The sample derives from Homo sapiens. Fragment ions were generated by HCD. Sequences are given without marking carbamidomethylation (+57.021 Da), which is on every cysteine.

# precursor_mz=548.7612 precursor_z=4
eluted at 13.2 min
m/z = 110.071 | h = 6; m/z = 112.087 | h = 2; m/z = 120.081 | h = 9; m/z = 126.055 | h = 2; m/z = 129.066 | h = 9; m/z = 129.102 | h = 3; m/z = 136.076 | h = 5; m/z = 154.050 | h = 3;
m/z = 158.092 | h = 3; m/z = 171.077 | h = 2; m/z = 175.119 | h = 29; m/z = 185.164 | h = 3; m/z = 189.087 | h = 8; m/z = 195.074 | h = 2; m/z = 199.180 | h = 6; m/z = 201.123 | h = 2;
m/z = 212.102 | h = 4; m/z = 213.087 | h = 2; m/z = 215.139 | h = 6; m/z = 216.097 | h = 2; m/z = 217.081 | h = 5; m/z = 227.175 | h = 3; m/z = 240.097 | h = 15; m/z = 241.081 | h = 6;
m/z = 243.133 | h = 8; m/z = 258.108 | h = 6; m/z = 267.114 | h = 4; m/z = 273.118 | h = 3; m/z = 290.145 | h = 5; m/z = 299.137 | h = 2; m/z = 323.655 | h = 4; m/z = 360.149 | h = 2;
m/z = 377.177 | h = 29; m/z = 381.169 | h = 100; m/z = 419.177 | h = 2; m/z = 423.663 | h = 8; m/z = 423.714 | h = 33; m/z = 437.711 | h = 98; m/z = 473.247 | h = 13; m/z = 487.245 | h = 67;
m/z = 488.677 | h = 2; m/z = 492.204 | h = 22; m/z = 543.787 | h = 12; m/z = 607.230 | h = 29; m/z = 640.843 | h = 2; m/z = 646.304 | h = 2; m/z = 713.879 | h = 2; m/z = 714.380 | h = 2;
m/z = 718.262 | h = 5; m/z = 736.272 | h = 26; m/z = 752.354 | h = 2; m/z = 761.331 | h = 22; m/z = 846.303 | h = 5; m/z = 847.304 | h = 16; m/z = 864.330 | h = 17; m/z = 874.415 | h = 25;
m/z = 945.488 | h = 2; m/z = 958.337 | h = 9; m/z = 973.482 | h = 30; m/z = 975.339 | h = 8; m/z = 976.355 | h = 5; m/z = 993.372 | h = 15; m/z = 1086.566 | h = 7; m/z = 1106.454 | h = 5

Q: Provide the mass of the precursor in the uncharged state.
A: From (m/z − 1.00728) × 4 we get 2191.016 Da.

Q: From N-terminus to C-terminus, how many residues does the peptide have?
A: The peptide has 20 residues.

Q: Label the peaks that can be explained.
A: 110.07 Imm-H, 112.09 Imm-R-NH3, 158.09 y1-NH3, 175.12 y1, 199.18 internal II-CO, 215.14 internal IE-CO, 227.18 internal II, 243.13 internal IE, 258.11 b6-H2O++, 267.11 b6++, 273.12 y2-NH3, 290.15 y2, 323.66 b7++, 360.15 y3-NH3, 377.18 y3, 381.17 b8++, 419.18 b4, 423.66 y7-H2O++, 437.71 b9++, 487.25 b10++, 488.68 y8-NH3++, 492.20 y4, 543.79 b11++, 607.23 y5, 646.30 b7, 718.26 y6-H2O, 736.27 y6, 761.33 b8, 847.30 y7-NH3, 864.33 y7, 874.42 b9, 945.49 a10, 973.48 b10, 976.36 y8-NH3, 993.37 y8, 1086.57 b11, 1106.45 y9

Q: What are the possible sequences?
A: HGSHGGLDIVIIEQEDDSDR
Confidence: 0.99

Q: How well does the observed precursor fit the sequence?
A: Using the theoretical m/z of 548.7608, one obtains an error of +0.7 ppm.

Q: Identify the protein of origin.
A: Semenogelin-1 (SEMG1, P04279), residues 428 to 447.

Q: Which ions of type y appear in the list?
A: y1, y2, y3, y4, y5, y6, y7, y8 and y9.